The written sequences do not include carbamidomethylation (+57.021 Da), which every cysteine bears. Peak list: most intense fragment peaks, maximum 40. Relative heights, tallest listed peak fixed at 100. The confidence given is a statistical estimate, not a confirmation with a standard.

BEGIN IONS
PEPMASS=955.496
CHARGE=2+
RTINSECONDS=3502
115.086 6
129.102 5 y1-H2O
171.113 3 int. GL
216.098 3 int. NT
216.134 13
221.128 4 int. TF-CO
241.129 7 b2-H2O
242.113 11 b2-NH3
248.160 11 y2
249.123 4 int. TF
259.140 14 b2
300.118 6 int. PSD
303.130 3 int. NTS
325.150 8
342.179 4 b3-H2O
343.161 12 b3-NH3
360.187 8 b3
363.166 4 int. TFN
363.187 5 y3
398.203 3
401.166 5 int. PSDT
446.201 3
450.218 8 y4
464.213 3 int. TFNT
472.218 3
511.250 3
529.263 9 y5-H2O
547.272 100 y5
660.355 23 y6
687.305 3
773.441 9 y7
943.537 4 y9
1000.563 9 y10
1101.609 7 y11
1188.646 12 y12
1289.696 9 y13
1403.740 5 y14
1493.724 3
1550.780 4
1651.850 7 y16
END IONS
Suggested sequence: TR[+0.9840]TFNTSTGGLLLPSDTK, 99%
Mods: citrullination on R2 | Formula: C82H136N22O30 | Calculated monoisotopic mass: 1908.9793 Da | Intensity explained: 87% | Cleavages seen: 14 of 17 | From protein: X-ray repair cross-complementing protein 6 (XRCC6, P12956) | Protein positions: 300-317 | Species: Homo sapiens | Neutral mass: 1908.977 Da

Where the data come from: Source species: Homo sapiens. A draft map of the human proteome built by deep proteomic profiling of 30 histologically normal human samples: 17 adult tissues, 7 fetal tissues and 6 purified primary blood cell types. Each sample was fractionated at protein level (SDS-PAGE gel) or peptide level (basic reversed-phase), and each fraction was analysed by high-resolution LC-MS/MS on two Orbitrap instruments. Recorded for this sample: clinical group: histologically normal; time: adult; material: retina; extract: basic reversed-phase peptide fractionation; method: basic reversed-phase fractionation, LTQ Orbitrap Elite; fraction: 14. Protease: trypsin. Fragmentation by HCD.